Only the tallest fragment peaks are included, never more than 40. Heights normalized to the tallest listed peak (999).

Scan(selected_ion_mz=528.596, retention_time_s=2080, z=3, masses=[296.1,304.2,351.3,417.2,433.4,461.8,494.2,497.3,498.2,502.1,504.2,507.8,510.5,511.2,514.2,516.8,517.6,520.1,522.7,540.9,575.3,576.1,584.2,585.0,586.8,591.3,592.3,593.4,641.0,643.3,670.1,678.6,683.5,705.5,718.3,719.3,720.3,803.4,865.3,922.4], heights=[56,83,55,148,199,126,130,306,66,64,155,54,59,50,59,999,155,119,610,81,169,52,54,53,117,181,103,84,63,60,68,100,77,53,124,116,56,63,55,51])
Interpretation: IDGIDGFFGASSIER (prob. 99%)
PTMs: none
Matched intensity: 47%
Protein match: Phosphoenolpyruvate hydrolase family protein (B2M23_05605, A0AAC9QSX3)
Species: Eubacterium limosum
Precursor neutral mass: 1582.766 Da
Ion assignments: {"p-H2O³⁺": 522.7, "b10²⁺": 497.3, "b8²⁺ or y8²⁺": 433.4, "y5": 591.3, "b12-H2O²⁺": 575.3, "y4": 504.2, "y3": 417.2, "b9²⁺": 461.8, "b7": 718.3, "y13²⁺": 678.6, "y2": 304.2, "b11²⁺": 540.9, "b5": 514.2, "b8": 865.3, "b14²⁺": 705.5, "b9": 922.4}

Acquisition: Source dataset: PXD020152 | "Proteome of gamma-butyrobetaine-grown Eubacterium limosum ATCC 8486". The sample analysed here came from Eubacterium limosum. The sample: strain: ATCC 8486; genome: CP019962.1; material: cells; treatment: gamma-butyrobetaine as growth substrate; dose: 50 mM; medium: defined anaerobic low salt medium. Cleaved with trypsin. Analysis was carried out on Orbitrap Fusion. The fragment scans are low resolution (about ±0.5 m/z).